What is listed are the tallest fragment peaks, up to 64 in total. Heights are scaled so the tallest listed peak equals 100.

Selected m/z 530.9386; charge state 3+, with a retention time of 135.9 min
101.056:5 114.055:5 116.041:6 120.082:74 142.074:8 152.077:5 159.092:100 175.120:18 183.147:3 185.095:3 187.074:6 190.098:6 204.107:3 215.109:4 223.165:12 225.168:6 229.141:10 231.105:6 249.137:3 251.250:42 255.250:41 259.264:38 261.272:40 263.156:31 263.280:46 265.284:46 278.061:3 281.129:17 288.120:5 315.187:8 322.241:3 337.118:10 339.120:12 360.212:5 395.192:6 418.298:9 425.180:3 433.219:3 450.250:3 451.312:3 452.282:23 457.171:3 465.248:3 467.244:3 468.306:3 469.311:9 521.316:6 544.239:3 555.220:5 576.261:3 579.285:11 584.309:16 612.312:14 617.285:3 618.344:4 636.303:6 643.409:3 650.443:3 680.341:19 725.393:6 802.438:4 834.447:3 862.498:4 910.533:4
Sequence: [TMTpro]-FC[Carbamidomethyl]IWTEGAFR
Confidence in the match: secure
Could also be: -
Mass error: -2.9 ppm; Bonds covered: 7 of 9; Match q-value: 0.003; Measured neutral mass: 1589.794 Da
Annotated peaks: 120.082 is immonium F | 159.092 is immonium W | 175.120 is y1 | 288.120 is TEG internal | 433.219 is y4-NH3 | 450.250 is y4 | 452.282 is b1 | 579.285 is y5 | 584.309 is a2 | 612.312 is b2 | 680.341 is y6 | 725.393 is b3

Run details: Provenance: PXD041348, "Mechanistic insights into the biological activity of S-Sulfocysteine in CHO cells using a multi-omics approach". Sample from Cricetulus griseus. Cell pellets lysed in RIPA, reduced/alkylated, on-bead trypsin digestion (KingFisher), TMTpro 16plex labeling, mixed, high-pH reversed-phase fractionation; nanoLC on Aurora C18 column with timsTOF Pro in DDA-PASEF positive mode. Experimental condition: run type: fraction series; strain: CHO-K1 GS; material: cells; extract: tryptic peptides, high pH reversed-phase fraction; fraction: fraction 4. The sample was digested using trypsin. Instrument of acquisition: timsTOF Pro.